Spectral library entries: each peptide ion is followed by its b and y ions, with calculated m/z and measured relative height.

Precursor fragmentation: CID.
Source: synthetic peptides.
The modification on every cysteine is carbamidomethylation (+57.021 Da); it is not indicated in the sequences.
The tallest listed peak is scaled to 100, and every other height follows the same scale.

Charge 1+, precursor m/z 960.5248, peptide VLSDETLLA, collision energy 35
415.2187 (1.0%) <b_4>
544.2613 (2.0%) <b_5>
546.3134 (2.0%) <y_5>
645.3090 (9.0%) <b_6>
748.3723 (1.0%) <y_7>
758.3931 (60.0%) <b_7>
871.4771 (100.0%) <b_8>

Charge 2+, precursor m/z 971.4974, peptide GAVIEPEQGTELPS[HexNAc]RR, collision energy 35
341.2183 (1.0%) <b_4>
470.2609 (1.0%) <b_5>
623.8229 (16.0%) <y_9++>
696.3563 (1.0%) <b_7>
718.3842 (4.0%) <y_4>
736.8706 (100.0%) <y_11++>
801.3919 (3.0%) <y_12++>
824.4149 (1.0%) <b_8>
831.4683 (11.0%) <y_5>
857.9340 (4.0%) <y_13++>
881.4363 (1.0%) <b_9>
907.4681 (9.0%) <y_14++>
942.9867 (2.0%) <y_15++>
982.4840 (1.0%) <b_10>
1111.5266 (5.0%) <b_11>
1118.5801 (1.0%) <y_8>
1224.6107 (2.0%) <b_12>
1246.6385 (2.0%) <y_9>
1472.7340 (3.0%) <y_11>
1767.8760 (3.0%) <b_15>

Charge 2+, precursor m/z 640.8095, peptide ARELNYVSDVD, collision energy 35
228.1455 (1.0%) <b_2>
233.1132 (5.0%) <y_2>
348.1401 (2.0%) <y_3>
374.1928 (2.0%) <b_6++>
423.7271 (5.0%) <b_7++>
435.1722 (17.0%) <y_4>
467.2431 (7.0%) <b_8++>
470.2722 (4.0%) <b_4>
524.7565 (45.0%) <b_9++>
534.2406 (11.0%) <y_5>
574.2908 (100.0%) <b_10++>
584.3151 (11.0%) <b_5>
605.2910 (6.0%) <y_10++>
697.3039 (7.0%) <y_6>
747.3784 (11.0%) <b_6>
811.3469 (2.0%) <y_7>
846.4468 (41.0%) <b_7>
933.4789 (7.0%) <b_8>
1048.5059 (24.0%) <b_9>
1053.4735 (2.0%) <y_9>

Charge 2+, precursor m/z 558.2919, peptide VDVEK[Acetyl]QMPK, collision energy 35
215.1026 (11.0%) <b_2>
244.1656 (41.0%) <y_2>
314.1711 (10.0%) <b_3>
375.2061 (27.0%) <y_3>
401.7100 (6.0%) <y_6++>
436.7128 (1.0%) <b_7++>
443.2137 (13.0%) <b_4>
451.2442 (100.0%) <y_7++>
485.2391 (2.0%) <b_8++>
503.2646 (25.0%) <y_4>
508.7577 (9.0%) <y_8++>
613.3192 (15.0%) <b_5>
673.3702 (43.0%) <y_5>
741.3777 (21.0%) <b_6>
802.4128 (57.0%) <y_6>
872.4182 (58.0%) <b_7>
901.4811 (38.0%) <y_7>
969.4710 (4.0%) <b_8>
1016.5081 (11.0%) <y_8>

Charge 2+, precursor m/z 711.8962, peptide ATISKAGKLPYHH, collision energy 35
286.1761 (1.1%) <b_3>
293.1357 (4.4%) <y_2>
373.2082 (9.9%) <b_4>
397.7190 (6.6%) <y_6++>
456.1990 (12.1%) <y_3>
484.3004 (2.2%) <b_10++>
501.3031 (12.1%) <b_5>
525.7958 (12.1%) <y_9++>
553.2518 (74.7%) <y_4>
565.8320 (5.5%) <b_11++>
569.3118 (27.5%) <y_10++>
572.3402 (23.1%) <b_6>
625.8538 (29.7%) <y_11++>
629.3617 (8.8%) <b_7>
634.3615 (100.0%) <b_12++>
666.3358 (34.1%) <y_5>
676.3777 (7.7%) <y_12++>
757.4567 (23.1%) <b_8>
794.4308 (8.8%) <y_6>
851.4523 (51.7%) <y_7>
870.5407 (62.6%) <b_9>
922.4894 (65.9%) <y_8>
967.5935 (2.2%) <b_10>
1050.5844 (7.7%) <y_9>
1130.6569 (15.4%) <b_11>
1137.6163 (8.8%) <y_10>
1250.7004 (6.6%) <y_11>
1267.7157 (58.3%) <b_12>

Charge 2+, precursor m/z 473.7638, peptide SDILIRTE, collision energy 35
148.0604 (3.0%) <y_1>
203.0663 (11.0%) <b_2>
249.1081 (19.0%) <y_2>
316.1503 (52.0%) <b_3>
372.7343 (25.0%) <y_6++>
400.2372 (3.0%) <b_7++>
405.2092 (57.0%) <y_3>
429.2344 (57.0%) <b_4>
430.2478 (12.0%) <y_7++>
518.2933 (100.0%) <y_4>
542.3184 (31.0%) <b_5>
631.3774 (89.0%) <y_5>
698.4196 (28.0%) <b_6>
744.4614 (27.0%) <y_6>
799.4672 (8.0%) <b_7>